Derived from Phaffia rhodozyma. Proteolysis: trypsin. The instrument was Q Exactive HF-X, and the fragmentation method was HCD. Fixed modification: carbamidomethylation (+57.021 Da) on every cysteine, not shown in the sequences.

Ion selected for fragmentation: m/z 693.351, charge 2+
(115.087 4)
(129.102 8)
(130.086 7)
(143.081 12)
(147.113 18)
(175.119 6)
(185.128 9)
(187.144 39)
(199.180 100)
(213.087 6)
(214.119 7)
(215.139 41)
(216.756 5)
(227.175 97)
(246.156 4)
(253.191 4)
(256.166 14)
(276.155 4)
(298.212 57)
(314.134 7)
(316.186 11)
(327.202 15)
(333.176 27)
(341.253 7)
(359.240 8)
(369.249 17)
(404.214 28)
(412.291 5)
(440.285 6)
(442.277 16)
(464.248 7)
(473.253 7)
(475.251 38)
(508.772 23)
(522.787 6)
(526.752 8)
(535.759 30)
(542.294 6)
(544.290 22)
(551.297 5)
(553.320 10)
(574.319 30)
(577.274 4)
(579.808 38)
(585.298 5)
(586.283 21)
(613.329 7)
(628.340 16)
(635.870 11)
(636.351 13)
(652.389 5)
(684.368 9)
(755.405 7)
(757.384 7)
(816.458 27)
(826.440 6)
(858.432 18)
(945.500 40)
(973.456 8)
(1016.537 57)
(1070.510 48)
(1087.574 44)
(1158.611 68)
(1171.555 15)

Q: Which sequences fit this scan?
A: TITPDTEGEPLGR
Reliability: secure, 99%

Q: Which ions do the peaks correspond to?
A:
- 1070.510: y(10)
- 215.139: b(2)
- 187.144: a(2)
- 535.759: y(10)(2+)
- 586.283: y(11)(2+)
- 858.432: y(8)
- 628.340: y(6)
- 442.277: y(4)
- 1171.555: y(11)
- 316.186: b(3)
- 973.456: y(9)
- 526.752: y(10)-H2O(2+)
- 314.134: internal TPD
- 757.384: y(7)
- 175.119: y(1)
- 577.274: y(11)-H2O(2+)

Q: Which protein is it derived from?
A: Heat shock protein 90 (A0A0F7SUB3), residues 158 to 170.

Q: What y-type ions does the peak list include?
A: y1, y4, y6, y7, y8, y9, y10 and y11.

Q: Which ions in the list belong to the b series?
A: b2 and b3.